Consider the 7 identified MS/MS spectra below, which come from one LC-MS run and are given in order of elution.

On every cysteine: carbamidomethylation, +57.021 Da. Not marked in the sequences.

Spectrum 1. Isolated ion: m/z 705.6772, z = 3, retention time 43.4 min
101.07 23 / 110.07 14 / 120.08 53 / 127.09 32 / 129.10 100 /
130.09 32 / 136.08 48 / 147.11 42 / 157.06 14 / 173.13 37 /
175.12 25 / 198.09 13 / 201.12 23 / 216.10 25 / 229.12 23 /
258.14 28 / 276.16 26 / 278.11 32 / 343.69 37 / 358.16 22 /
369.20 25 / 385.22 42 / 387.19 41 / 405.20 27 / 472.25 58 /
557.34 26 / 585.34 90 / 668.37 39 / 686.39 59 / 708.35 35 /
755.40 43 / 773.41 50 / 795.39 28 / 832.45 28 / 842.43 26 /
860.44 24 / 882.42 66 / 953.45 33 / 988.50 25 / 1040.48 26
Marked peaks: y1-H2O 129.10, b5 585.34, y8 882.42, b6 686.39, b4 472.25, Imm-F 120.08, b7 773.41, b7-H2O 755.40, b3 385.22, y1 147.11, y3-H2O 387.19, b6-H2O 668.37, b6++ 343.69, int. SI-CO 173.13, y6 708.35, y9 953.45, y1-NH3 130.09, b2-NH3++ 127.09, y2-H2O 258.14, a8 832.45, y7 795.39, y3 405.20, a5 557.34, b8-H2O 842.43, y10 1040.48, y2 276.16, b9 988.50, int. SQ 216.10, b8 860.44, Imm-Q 101.07, int. SI 201.12, int. LD 229.12, int. VEE 358.16, int. SQ-H2O 198.09
Candidate: RLDSITSSQSSASSGFVEEK
Probability correct: 0.99

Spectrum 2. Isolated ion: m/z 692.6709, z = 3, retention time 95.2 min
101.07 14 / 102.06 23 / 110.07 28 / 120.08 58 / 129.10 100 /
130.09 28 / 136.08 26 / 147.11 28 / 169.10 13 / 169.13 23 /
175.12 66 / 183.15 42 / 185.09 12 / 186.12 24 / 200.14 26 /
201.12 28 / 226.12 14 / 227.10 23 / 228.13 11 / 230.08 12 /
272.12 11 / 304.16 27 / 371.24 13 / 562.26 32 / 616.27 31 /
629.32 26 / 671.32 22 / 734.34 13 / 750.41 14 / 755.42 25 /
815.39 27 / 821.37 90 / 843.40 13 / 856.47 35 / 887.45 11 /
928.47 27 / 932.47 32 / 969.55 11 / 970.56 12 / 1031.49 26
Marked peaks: y8 821.37, y1 175.12, y5 562.26, y6-NH3 616.27, y2 304.16, y10 1031.49, Imm-E 102.06, y7 734.34, b2-H2O 185.09
Candidate: TTPCSSAIINPLSTAGNSER
Probability correct: 0.90

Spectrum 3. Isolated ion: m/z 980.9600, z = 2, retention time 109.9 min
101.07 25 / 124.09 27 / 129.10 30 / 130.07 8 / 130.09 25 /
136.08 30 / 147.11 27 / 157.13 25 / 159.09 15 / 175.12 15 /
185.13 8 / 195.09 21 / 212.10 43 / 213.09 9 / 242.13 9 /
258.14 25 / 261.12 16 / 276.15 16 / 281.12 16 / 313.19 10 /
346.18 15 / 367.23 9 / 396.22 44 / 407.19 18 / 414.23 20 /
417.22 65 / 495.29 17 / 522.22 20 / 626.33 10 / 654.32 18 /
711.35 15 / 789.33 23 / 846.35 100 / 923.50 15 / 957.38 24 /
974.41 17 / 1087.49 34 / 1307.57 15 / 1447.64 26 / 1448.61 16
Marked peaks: y8 846.35, y4 417.22, b4-H2O 396.22, y10 1087.49, y13 1447.64, Imm-Q 101.07, a2 157.13, y9-NH3 957.38, y7 789.33, b4 414.23, y9 974.41, b5-H2O 495.29, y3 346.18, y1 175.12, b3 313.19, b2 185.13
Candidate: AIQTVSCLLQGPCDAGNR picked at isotope +1
Probability correct: 0.90

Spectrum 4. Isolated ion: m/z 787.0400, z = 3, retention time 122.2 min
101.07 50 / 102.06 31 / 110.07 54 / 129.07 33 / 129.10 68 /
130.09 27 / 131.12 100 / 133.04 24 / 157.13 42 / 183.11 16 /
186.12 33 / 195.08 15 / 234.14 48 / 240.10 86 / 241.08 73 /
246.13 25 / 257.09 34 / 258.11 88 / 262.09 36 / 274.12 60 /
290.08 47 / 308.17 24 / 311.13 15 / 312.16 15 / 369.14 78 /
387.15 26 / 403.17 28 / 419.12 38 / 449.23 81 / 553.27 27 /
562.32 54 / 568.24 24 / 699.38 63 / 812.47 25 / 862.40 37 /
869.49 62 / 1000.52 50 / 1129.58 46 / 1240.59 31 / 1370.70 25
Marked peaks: y4 449.23, int. EEQ-H2O 369.14, y1-H2O 129.10, y6 699.38, y8 869.49, b2 274.12, Imm-H 110.07, y5 562.32, Imm-Q 101.07, y9 1000.52, y2 234.14, y10 1129.58, int. CEE 419.12, Imm-E 102.06, y11-NH3 1240.59, b3 403.17, y1-NH3 130.09, int. EEQ 387.15, y7 812.47, a2 246.13, y12 1370.70, Imm-C(cam) 133.04, int. GLH 308.17
Candidate: ICEEQEQALQEMGLHLSQSK picked at isotope +1
Probability correct: 0.85
Other possibilities: other [0.15]

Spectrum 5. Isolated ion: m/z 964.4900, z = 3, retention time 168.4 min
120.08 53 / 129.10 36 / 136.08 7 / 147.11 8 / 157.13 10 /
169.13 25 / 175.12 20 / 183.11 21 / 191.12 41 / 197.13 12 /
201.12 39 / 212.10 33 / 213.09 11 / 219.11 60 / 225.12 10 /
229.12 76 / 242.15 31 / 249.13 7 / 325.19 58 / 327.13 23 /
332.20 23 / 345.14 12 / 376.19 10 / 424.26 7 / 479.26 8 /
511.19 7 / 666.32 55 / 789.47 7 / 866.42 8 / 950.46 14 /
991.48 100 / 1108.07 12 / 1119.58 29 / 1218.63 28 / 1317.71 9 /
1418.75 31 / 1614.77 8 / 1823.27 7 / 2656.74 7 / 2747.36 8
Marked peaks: y8 991.48, int. ID 229.12, b2 219.11, y5 666.32, Imm-F 120.08, a2 191.12, int. VT 201.12, int. PN 212.10, int. IQ 242.15, y12 1418.75, y9 1119.58, y10 1218.63, b3 332.20, int. DPN 327.13, int. VT-H2O 183.11, y1 175.12, y20++ 1108.07, int. QTD 345.14, int. DP 213.09, int. IDF 376.19, y11 1317.71
Candidate: FAIQTDPNSNDGLVTVVKPIDFETNR picked at isotope +1
Probability correct: 0.85
Other possibilities: other [0.15]

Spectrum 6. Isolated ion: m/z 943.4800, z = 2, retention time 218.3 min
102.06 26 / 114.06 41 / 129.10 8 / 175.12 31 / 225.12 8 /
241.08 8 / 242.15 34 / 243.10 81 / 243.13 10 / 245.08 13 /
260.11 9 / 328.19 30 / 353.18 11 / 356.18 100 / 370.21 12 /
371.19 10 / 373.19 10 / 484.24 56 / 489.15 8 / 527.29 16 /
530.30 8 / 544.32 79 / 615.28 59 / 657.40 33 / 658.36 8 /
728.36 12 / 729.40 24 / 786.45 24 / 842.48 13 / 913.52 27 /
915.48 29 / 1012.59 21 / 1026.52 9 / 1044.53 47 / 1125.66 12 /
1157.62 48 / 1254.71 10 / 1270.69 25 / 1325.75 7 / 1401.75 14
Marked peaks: y5 544.32, y10 1157.62, y9 1044.53, y6 657.40, y1 175.12, y8 915.48, Imm-E 102.06, y11 1270.69, y7 786.45, y5-NH3 527.29, y12 1401.75, int. PSGK 370.21, int. ELQ-H2O 353.18, int. ELQ 371.19, y9-H2O 1026.52
Candidate: [Carbamyl]-AELQMLLEEEIPSGKR
Probability correct: 0.90

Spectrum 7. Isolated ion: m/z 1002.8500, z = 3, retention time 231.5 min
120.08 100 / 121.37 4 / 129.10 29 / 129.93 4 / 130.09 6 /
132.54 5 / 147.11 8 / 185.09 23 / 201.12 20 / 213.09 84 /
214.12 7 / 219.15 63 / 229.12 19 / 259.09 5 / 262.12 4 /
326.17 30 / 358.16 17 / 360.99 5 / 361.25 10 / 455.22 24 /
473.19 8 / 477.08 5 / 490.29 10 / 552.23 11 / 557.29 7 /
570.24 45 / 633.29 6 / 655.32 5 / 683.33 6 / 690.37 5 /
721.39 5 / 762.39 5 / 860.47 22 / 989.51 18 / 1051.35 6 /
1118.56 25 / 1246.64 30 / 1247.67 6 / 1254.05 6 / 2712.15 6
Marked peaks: Imm-F 120.08, int. PD 213.09, a2 219.15, int. PDLED 570.24, int. PDL 326.17, y11 1246.64, y1-H2O 129.10, y10 1118.56, int. PDLE 455.22, int. PD-CO 185.09, y8 860.47, int. DL-CO 201.12, int. DL 229.12, y9 989.51, int. DLE 358.16, y3 361.25, y4 490.29, y1 147.11, int. DLED 473.19, int. VN 214.12, y1-NH3 130.09, b6-H2O 683.33, y13-NH3++ 721.39, int. EE 259.09, y6 690.37, int. NF 262.12
Candidate: FVPDLEDIVNFEELVKEEGLAEETLK picked at isotope +1
Probability correct: 0.90

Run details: The sample analysed here came from Homo sapiens. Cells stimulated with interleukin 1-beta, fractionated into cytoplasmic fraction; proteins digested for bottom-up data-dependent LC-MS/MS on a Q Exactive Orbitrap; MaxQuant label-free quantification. Experimental condition: strain: HUVEC (primary human umbilical vein endothelial cells); material: endothelial cells; treatment: interleukin 1-beta; extract: cytoplasmic fraction; method: Q Exactive, data-dependent acquisition, label-free. Digested with trypsin. Fragmentation: HCD.